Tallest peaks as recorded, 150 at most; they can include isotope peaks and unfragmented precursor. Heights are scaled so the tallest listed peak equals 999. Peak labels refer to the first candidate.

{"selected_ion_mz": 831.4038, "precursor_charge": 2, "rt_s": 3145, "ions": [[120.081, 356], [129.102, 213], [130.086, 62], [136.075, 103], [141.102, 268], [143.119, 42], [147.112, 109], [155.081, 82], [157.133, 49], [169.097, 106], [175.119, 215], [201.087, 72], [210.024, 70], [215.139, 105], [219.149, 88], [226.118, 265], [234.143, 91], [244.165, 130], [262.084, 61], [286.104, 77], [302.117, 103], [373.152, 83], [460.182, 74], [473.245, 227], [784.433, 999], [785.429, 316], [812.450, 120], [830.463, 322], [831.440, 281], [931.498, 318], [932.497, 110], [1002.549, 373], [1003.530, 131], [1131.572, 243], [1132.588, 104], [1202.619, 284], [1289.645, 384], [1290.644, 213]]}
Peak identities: 175.119 [y1 +R], 473.245 [y5], 784.433 [y8 +PTL], 931.498 [y9 +F], 1131.572 [y11 +EA], 1202.619 [y12 +A], 1289.645 [y13 +S], 169.097 [b2 +AP], 226.118 [b3 +G], 373.152 [b4 +M[Oxidation]], 460.182 [b5 +S], 141.102 [a2], 155.081 [PG internal], 201.087 [AE internal], 215.139 [TL internal], 302.117 [PGM[Oxidation] internal], 120.081 [F immonium], 932.497 [y9 isotope], 1290.644 [y13 isotope]
Candidate: APGM[Oxidation]SAEAFPTLGGPSR, very strong
Mods: oxidation on M4
Molecular formula: C71H112N20O24S
Calculated mass: 1660.7879 Da
Error: +3.1 ppm
Matched intensity: 62%
Bonds covered: 9 of 16
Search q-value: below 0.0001
Protein match: RRM domain-containing protein (PANT1444_LOCUS3786, A0A7S0E5N5)
Position in protein: 326-342
Species: Phaeocystis antarctica
Observed mass: 1660.793 Da
Order not shown by the fragments: A1-P2, E7-A8, P10-L12, G13-S16

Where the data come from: Origin (species): Phaeocystis antarctica. The study examines how the Antarctic haptophyte Phaeocystis antarctica responds to a matrix of iron and vitamin B12 conditions, testing whether it requires B12. Cultures were analysed by label-free shotgun proteomics with proteogenomics, which detected a B12-independent methionine synthase fusion protein (MetE-fusion). The proteins were cleaved with trypsin. Data acquired on Q Exactive.